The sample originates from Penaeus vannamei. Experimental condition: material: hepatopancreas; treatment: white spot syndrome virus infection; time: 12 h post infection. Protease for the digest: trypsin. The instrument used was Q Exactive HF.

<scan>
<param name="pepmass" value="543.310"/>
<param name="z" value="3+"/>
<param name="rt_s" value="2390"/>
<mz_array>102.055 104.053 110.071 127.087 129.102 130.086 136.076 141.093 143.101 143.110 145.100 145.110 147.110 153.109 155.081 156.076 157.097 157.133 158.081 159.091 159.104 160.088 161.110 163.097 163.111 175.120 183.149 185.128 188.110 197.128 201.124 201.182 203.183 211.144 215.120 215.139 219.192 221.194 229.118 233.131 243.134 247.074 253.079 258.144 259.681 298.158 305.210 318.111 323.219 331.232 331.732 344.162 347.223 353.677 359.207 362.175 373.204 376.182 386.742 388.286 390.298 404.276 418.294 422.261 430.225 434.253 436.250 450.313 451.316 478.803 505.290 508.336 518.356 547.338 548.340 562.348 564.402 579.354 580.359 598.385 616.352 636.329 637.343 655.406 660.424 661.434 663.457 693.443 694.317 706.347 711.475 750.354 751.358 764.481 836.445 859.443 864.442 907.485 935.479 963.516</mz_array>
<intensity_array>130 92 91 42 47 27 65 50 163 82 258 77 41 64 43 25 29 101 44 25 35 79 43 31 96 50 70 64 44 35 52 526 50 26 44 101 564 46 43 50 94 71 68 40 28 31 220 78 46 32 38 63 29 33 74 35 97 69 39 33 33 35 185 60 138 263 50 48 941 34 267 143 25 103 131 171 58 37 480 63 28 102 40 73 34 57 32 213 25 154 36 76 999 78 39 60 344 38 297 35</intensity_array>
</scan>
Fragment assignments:
102.055: imm(E)
104.053: imm(M)
305.210: intact tag
318.111: internal-AMD
347.223: y3²⁺
434.253: b1
451.316: y1
505.290: b2
562.348: y2-H2O
580.359: y2
636.329: b3
693.443: y3
751.358: b4
764.481: y4
836.445: a5
864.442: b5
907.485: a6
935.479: b6
Likeliest peptide: [iTRAQ8plex]-EAMDLALEK[iTRAQ8plex] (99%)
Mods: an iTRAQ 8-plex tag on the N-terminus and an iTRAQ 8-plex tag on K9
Monoisotopic mass: 1626.9112 Da
Intensity explained: 44%
Bond coverage: 8 of 8
Neutral mass: 1626.908 Da
Residues the ladder does not order: none